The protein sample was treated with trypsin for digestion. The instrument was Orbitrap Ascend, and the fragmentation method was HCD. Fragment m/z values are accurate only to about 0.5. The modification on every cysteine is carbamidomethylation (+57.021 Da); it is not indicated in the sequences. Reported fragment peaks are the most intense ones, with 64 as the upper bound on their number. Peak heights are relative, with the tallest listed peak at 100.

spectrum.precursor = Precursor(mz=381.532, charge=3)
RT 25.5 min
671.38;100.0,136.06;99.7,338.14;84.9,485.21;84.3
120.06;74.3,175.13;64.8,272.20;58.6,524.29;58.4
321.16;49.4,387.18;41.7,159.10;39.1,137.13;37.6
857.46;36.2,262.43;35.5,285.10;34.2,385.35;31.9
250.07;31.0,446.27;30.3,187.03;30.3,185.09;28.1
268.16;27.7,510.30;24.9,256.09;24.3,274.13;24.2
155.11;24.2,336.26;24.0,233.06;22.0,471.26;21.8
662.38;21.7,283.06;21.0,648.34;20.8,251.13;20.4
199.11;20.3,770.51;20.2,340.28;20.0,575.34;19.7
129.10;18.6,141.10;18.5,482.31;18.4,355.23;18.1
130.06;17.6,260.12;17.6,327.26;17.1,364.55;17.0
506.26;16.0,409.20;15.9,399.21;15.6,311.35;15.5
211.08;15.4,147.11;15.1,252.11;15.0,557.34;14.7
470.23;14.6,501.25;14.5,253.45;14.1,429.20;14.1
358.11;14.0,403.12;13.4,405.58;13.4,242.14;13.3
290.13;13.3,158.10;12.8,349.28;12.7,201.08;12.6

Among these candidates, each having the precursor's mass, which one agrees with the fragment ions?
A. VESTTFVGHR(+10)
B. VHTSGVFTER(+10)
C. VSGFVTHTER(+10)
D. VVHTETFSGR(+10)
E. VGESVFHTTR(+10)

Choice E, VGESVFHTTR(+10).

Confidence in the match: 0.99
Marked peaks: 120.06 immonium F | 129.10 a2 | 185.09 y1 | 268.16 b3-H2O or y2-H2O | 336.26 y5++ | 387.18 y3 | 429.20 y7++ or b8++ | 506.26 y4-H2O | 524.29 y4 | 671.38 y5 | 770.51 y6 | 857.46 y7 or b8